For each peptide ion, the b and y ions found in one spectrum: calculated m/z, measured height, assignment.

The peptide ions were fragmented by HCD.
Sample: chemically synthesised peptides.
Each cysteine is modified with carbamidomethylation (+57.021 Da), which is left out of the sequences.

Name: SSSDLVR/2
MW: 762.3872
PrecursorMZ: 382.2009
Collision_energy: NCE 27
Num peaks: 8
175.071 29 b2
175.119 14 y1
274.187 12 y2
338.685 2 y6^2
387.271 33 y3
502.298 29 y4
589.330 100 y5
676.362 20 y6

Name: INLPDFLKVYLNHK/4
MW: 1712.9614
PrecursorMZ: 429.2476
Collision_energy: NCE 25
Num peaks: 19
147.113 2 y1
228.134 26 b2
284.172 2 y2
337.685 2 y5^2
341.218 4 b3
387.219 3 y6^2
387.897 3 y9^3
398.215 4 y3
451.266 4 y7^2
458.591 40 y11^3
496.285 13 y12^3
507.808 5 y8^2
511.299 5 y4
581.343 9 y9^2
638.856 18 y10^2
674.362 9 y5
687.382 100 y11^2
773.430 7 y6
901.525 2 y7

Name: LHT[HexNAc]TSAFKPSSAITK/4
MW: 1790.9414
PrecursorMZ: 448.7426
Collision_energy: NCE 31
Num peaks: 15
147.113 15 y1
248.160 20 y2
251.150 64 b2
352.203 50 y7^2
361.245 3 y3
416.250 5 y8^2
432.282 2 y4
519.314 6 y5
525.303 4 y10^2
568.819 8 y11^2
606.346 15 y6
619.343 11 y12^2
703.398 100 y7
831.493 7 y8
1136.631 3 y11

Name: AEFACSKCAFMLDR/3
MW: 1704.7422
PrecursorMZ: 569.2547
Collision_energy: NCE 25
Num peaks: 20
175.119 6 y1
201.087 23 b2
290.146 3 y2
341.173 3 y5^2
348.155 7 b3
403.230 10 y3
419.193 1 b4
477.694 1 b8^2
513.213 3 b9^2
520.754 1 y8^2
534.270 15 y4
564.270 13 y9^2
644.286 30 y10^2
679.804 40 y11^2
681.339 13 y5
752.376 6 y6
753.339 100 y12^2
817.860 6 y13^2
912.407 8 y7
1025.418 4 b9

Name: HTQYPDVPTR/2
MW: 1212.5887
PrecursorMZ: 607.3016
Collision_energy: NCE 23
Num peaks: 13
175.119 6 y1
239.114 67 b2
367.172 11 b3
373.219 11 y3
472.288 100 y4
530.236 33 b4
538.772 11 y9^2
684.367 50 y6
742.315 83 b6
841.384 11 b7
847.431 33 y7
975.489 78 y8
1076.537 39 y9

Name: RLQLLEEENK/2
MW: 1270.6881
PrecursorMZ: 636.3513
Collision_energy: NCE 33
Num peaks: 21
147.113 59 y1
261.156 94 y2
270.192 6 b2
312.713 3 b5^2
377.235 5 b6^2
390.198 18 y3
398.251 19 b3
441.756 1 b7^2
511.335 33 b4
519.241 20 y4
563.299 2 b9^2
624.419 60 b5
648.284 12 y5
753.462 85 b6
761.368 7 y6
874.452 4 y7
882.504 79 b7
1002.510 2 y8
1011.547 100 b8
1115.594 3 y9
1125.590 42 b9

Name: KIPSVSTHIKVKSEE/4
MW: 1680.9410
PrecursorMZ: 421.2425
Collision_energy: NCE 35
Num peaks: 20
148.060 36 y1
242.186 25 b2
277.103 3 y2
284.164 5 b8^3
339.239 8 b3
364.135 7 y3
416.742 3 y7^2
426.271 49 b4
480.928 5 y13^3
485.272 55 y8^2
492.230 18 y4
525.340 3 b5
535.796 24 y9^2
579.312 100 y10^2
591.298 16 y5
628.846 14 y11^2
672.362 11 y12^2
719.393 36 y6
832.477 22 y7
969.536 4 y8

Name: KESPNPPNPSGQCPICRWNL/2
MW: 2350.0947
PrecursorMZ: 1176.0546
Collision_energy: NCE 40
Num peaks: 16
258.145 24 b2
345.177 35 b3
442.230 7 b4
556.273 46 b5
588.325 18 y4
653.325 11 b6
744.348 23 y12^2
748.356 34 y5
849.896 15 y14^2
864.421 18 b8
898.422 100 y15^2
958.493 90 y7
1118.523 35 y8
1246.582 11 y9
1303.603 21 y10
1487.688 37 y12